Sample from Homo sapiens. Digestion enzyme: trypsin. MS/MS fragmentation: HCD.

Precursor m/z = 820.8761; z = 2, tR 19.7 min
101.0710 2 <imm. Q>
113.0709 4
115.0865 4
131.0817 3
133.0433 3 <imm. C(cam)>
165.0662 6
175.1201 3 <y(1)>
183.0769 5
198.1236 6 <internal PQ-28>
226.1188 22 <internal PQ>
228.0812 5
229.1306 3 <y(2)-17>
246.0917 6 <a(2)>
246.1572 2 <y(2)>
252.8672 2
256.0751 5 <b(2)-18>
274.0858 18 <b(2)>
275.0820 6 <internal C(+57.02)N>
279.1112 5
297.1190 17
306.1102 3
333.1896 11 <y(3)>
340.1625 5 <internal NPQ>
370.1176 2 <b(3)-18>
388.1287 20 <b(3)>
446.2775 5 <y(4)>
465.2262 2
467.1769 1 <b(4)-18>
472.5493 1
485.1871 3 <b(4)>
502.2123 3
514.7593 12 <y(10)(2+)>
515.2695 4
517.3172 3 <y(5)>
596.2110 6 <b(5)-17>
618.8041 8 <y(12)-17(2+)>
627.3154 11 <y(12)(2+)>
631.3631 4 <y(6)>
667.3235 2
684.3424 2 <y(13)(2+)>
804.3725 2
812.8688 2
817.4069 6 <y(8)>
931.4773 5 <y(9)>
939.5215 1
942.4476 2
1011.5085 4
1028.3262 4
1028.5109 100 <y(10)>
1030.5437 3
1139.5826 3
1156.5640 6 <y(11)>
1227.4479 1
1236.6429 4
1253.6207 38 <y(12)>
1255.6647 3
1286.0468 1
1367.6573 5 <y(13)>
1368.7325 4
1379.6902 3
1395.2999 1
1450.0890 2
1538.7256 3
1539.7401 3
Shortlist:
1) (+42.01)-AC(+57.02)NPQPNGENAISAR: 99%
Elemental formula: C65H105N23O25S
Monoisotopic mass: 1639.7373 Da
Matched intensity: 75%
Bond coverage: 12 of 14
Observed mass: 1639.738 Da
Residues the ladder does not order: A1-C2, G8-E9